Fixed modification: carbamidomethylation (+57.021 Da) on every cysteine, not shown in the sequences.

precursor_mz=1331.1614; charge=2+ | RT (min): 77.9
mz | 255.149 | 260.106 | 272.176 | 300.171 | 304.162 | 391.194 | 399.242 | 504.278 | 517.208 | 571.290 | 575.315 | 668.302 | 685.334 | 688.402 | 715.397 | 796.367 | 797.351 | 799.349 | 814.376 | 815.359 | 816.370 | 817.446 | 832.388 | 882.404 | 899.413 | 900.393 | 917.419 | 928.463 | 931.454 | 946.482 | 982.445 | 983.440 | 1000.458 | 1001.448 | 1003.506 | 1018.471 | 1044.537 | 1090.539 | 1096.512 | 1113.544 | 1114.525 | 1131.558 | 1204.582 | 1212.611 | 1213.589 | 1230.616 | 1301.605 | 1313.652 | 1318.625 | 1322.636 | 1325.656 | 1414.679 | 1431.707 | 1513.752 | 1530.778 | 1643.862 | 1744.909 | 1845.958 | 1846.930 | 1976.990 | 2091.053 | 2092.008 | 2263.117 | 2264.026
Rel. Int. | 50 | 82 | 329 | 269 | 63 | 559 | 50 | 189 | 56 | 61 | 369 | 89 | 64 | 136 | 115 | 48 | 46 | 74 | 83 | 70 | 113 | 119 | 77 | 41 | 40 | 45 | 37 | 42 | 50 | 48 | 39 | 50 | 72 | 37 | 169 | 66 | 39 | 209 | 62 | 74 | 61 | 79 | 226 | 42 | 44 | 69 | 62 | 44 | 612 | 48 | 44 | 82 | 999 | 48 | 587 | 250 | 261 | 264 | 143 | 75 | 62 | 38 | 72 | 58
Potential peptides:
* WIVGDNMTTLVLNNSGEEIAISER	99%
Chemical formula: C114H185N31O40S; Share of listed intensity explained: 84%; Backbone bonds with an ion: 20 of 23; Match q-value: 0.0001; Protein match: Lamin (PSYICH_LOCUS3194, A0A9P0CK42); Protein positions: 521-544
Labelled peaks:
304.162,y2
391.194,y3
504.278,y4
575.315,y5
688.402,y6
817.446,y7
946.482,y8
1003.506,y9
1090.539,y10
1204.582,y11
1318.625,y12
1431.707,y13
1530.778,y14
1643.862,y15
1744.909,y16
1845.958,y17
1976.990,y18
2091.053,y19
300.171,b2
399.242,b3
571.290,b5
685.334,b6
816.370,b7
917.419,b8
1018.471,b9
1131.558,b10
1230.616,b11
1301.605,y12-NH3
1414.679,y13-NH3
1513.752,y14-NH3
668.302,b6-NH3
799.349,b7-NH3
899.413,b8-H2O
900.393,b8-NH3
1000.458,b9-H2O
1001.448,b9-NH3
1113.544,b10-H2O
1114.525,b10-NH3
1212.611,b11-H2O
1213.589,b11-NH3
272.176,a2

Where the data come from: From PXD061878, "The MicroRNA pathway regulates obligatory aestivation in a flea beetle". Sample: Psylliodes chrysocephalus. Proteolytic enzyme: trypsin. Spectra were recorded on Q Exactive using HCD fragmentation.